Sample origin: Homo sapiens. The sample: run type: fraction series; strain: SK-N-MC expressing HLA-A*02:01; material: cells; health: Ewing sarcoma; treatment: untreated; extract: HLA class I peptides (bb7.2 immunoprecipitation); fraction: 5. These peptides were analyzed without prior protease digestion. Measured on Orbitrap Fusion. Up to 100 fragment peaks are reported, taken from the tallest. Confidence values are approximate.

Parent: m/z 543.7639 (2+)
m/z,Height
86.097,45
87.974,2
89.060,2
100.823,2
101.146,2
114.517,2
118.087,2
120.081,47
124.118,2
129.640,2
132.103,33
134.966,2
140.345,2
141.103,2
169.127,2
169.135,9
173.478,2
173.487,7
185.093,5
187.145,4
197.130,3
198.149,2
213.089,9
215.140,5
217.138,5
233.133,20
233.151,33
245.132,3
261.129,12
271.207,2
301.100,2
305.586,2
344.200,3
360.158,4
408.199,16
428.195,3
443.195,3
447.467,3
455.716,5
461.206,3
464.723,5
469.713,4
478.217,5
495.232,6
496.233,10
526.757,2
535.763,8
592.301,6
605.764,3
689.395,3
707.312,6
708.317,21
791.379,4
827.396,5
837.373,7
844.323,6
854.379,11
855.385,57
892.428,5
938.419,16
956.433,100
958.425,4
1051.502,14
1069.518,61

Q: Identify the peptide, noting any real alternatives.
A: M[+15.9949]LFSPDFTL (0.99)

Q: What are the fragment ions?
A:
m/z 86.10: imm L/I
m/z 120.08: imm F
m/z 132.10: y1
m/z 197.13: b2-CH4SO
m/z 215.14: y2-H2O
m/z 233.13: a2
m/z 233.15: y2
m/z 261.13: b2
m/z 344.20: b3-CH4SO
m/z 360.16: int PDF
m/z 408.20: b3
m/z 461.21: int PDFT
m/z 495.23: b4
m/z 592.30: y5
m/z 707.31: b6
m/z 854.38: b7

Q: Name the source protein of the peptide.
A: Fanconi-associated nuclease 1 (FAN1, Q9Y2M0), residues 263 to 271.

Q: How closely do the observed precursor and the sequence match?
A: The error is +2.7 ppm relative to the theoretical m/z of 543.7624.